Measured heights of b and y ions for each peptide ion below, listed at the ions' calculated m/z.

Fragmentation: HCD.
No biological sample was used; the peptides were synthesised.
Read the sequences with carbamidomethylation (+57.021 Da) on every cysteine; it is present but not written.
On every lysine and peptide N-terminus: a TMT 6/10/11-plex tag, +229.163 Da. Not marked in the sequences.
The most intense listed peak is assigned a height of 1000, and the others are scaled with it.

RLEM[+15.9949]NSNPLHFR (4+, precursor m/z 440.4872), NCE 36
175.1190	320 [y1]
193.6393	20 [b1^2]
230.1268	180 [y3^2]
286.6688	20 [y4^2]
314.7026	100 [b3^2]
322.1874	300 [y2]
335.1952	70 [y5^2]
388.2203	60 [b4^2]
445.2418	310 [b5^2]
459.2463	1000 [y3]
488.7578	230 [b6^2]
545.7793	900 [b7^2]
572.3303	210 [y4]
594.3057	20 [b8^2]
628.3979	20 [b3]
669.3831	200 [y5]
783.4260	10 [y6]
976.5084	10 [b6]
1090.5513	20 [b7]

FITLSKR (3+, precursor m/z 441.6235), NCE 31
175.1190	780 [y1]
266.6920	73 [y2^2]
310.2081	73 [y3^2]
366.7501	49 [y4^2]
377.2386	293 [b1]
417.2740	122 [y5^2]
473.8160	293 [y6^2]
490.3227	439 [b2]
574.8758	1000 [b6^2]
591.3704	708 [b3]
619.4089	49 [y3]
704.4544	171 [b4]
732.4929	24 [y4]
791.4865	98 [b5]
833.5406	49 [y5]
946.6247	24 [y6]

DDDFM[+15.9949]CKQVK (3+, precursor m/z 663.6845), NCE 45
345.1971	360 [b1]
376.2757	470 [y1]
460.2241	480 [b2]
475.3441	290 [y2]
480.8340	150 [y4^2]
560.8493	50 [y5^2]
575.2510	1000 [b3]
603.4027	160 [y3]
722.3195	210 [b4]
1613.7704	60 [b9]

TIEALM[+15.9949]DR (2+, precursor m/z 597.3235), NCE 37
175.1190	1000 [y1]
290.1459	130 [y2]
331.2179	280 [b1]
444.3019	190 [b2]
573.3445	540 [b3]
621.3025	50 [y5]
644.3817	760 [b4]
750.3451	30 [y6]
757.4657	460 [b5]
863.4291	40 [y7]
904.5011	30 [b6]
1019.5281	50 [b7]

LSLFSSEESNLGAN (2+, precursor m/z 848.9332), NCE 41
133.0608	370 [y1]
204.0979	70 [y2]
261.1194	40 [y3]
343.2543	300 [b1]
430.2863	510 [b2]
543.3704	1000 [b3]
690.4388	800 [b4]
777.4708	460 [b5]
864.5028	310 [b6]
993.5454	330 [b7]
1122.5880	130 [b8]
1209.6200	50 [b9]

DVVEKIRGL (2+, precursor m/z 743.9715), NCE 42
132.1019	38 [y1]
345.1971	1000 [b1]
408.2869	63 [y5^2]
444.2656	430 [b2]
458.3085	127 [y4]
472.8082	25 [y6^2]
515.3209	367 [b5^2]
543.3340	304 [b3]
571.8766	443 [y8^2]
649.9135	89 [b7^2]
672.3766	266 [b4]
678.4242	38 [b8^2]
815.5665	228 [y5]
944.6090	89 [y6]
1043.6775	152 [y7]
1142.7458	380 [y8]

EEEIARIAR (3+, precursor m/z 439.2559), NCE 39
175.1190	1000 [y1]
180.1237	10 [y3^2]
246.1561	320 [y2]
258.1743	70 [y4^2]
293.6928	140 [y5^2]
350.2348	900 [y6^2]
359.2128	160 [b1]
359.2401	320 [y3]
414.7561	360 [y7^2]
479.2774	570 [y8^2]
488.2554	620 [b2]
535.8058	60 [b7^2]
586.3784	20 [y5]
617.2980	750 [b3]
730.3821	120 [b4]
801.4192	50 [b5]
957.5476	20 [y8]